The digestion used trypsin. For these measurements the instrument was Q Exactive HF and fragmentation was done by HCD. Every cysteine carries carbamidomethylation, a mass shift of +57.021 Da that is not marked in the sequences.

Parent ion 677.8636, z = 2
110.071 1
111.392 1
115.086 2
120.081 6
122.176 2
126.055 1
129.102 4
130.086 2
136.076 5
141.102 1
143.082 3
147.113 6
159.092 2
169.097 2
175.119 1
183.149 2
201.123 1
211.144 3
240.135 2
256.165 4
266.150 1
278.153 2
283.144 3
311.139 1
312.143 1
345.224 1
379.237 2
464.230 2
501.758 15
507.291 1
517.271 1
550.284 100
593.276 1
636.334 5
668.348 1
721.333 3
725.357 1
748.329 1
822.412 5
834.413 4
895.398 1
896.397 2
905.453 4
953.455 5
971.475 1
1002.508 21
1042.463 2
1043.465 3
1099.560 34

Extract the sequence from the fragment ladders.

The uncharged mass of the precursor at m/z 677.8636 (2+) is 1353.713 Da.

y series, C-terminal residue first, counted from water plus a proton (19.018):
y1 147.113: +128.095 = K
y2 278.153: +131.040 = M
y3 464.230: +186.077 = W
y4 593.276: +129.046 = E
y5 721.333: +128.057 = Q
y6 834.413: +113.080 = L/I
y7 905.453: +71.040 = A
y8 1002.508: +97.055 = P
y9 1099.560: +97.052 = P
Gap from the last y ion to MH+: 255.16 = a gap consistent with R + V

b ladder (N-terminus first), start = proton (1.007):
b2 143.082: +142.075 = maybe A + A
b3 256.165: +113.083 = L/I

The steps fix <142.075>LPPALQEWMK, where a mass stands for residues that they leave open. Each L may be isoleucine.

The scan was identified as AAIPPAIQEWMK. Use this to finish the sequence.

142.075 = AA (calculated 142.074)
Total: 1353.711 Da calculated, 1353.713 Da from the precursor.

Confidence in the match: 99%
Matched peaks: a2+ = 115.086 | y1-H2O+ = 129.102 | y1-NH3+ = 130.086 | internal PA-CO = 141.102 | b2+ = 143.082 | y1+ = 147.113 | imm W = 159.092 | internal PA = 169.097 | internal IP-CO = 183.149 | internal IP = 211.144 | b3+ = 256.165 | internal PPA = 266.150 | y2+ = 278.153 | internal AIPP = 379.237 | y3+ = 464.230 | y8++ = 501.758 | internal PPAIQ = 507.291 | y9++ = 550.284 | y4+ = 593.276 | internal PPAIQE = 636.334 | y5+ = 721.333 | internal PAIQEW = 725.357 | y6+ = 834.413 | y7+ = 905.453 | y8+ = 1002.508 | y9+ = 1099.560